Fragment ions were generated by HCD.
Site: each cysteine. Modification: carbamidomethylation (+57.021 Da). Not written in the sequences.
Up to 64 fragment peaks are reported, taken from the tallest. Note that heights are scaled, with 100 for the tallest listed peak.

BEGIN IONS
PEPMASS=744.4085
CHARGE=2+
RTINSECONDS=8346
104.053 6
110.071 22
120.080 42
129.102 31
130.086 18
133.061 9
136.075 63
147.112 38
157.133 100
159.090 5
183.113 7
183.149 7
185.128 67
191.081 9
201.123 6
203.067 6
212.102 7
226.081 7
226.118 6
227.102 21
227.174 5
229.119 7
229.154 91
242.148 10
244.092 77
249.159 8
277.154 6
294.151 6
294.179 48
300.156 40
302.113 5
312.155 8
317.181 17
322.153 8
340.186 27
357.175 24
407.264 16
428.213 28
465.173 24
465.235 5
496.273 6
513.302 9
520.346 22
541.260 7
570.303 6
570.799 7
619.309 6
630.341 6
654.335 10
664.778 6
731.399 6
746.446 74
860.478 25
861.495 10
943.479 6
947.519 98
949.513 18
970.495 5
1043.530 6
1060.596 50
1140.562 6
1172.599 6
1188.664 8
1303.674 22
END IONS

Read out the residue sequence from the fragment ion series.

The precursor at m/z 744.4085, charge 2+, has a neutral mass of 1486.802 Da.

y ions read from the C-terminal end; the starting point is water plus a proton (19.018):
y1 147.112: +128.094 = K
y2 294.179: +147.067 = F
y3 407.264: +113.085 = L/I
y4 520.346: +113.082 = L/I
y6 746.446: +226.100 = perhaps E + P (order unknown)
y7 860.478: +114.032 = N
y8 947.519: +87.041 = S
y9 1060.596: +113.077 = L/I
y10 1188.664: +128.068 = Q
y11 1303.674: +115.010 = D
The gap from the last y ion to the whole peptide (MH+) is 184.14, which corresponds to perhaps A + L/I (order unknown)

The b ions, taken from the N-terminus, build up from a proton (1.007):
b2 185.128: +184.121 = perhaps A + L/I (order unknown)
b3 300.156: +115.028 = D
b4 428.213: +128.057 = Q

These steps get as far as (184.121 Da)DQLSN(226.100 Da)LLFK, leaving the gaps open. L is written for L/I.

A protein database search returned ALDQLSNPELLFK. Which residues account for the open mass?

Gap 184.121 -> AL (184.121)
Gap 226.100 -> PE (226.095)
Its calculated mass is 1486.803 Da, and the precursor gives 1486.802.

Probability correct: 0.99
Fragment matches:
120.08	imm. F
129.10	y(1)-H2O+
130.09	y(1)-NH3+
147.11	y(1)+
157.13	a(2)+
183.11	int LS-H2O
185.13	b(2)+
201.12	int LS
212.10	int NP
227.10	int PE
227.17	int LL
229.12	int LD
242.15	int QL
244.09	int DQ
277.15	y(2)-NH3+
294.18	y(2)+
300.16	b(3)+
340.19	int PEL
357.18	int LDQ
407.26	y(3)+
428.21	b(4)+
520.35	y(4)+
746.45	y(6)+
860.48	y(7)+
947.52	y(8)+
1060.60	y(9)+
1188.66	y(10)+
1303.67	y(11)+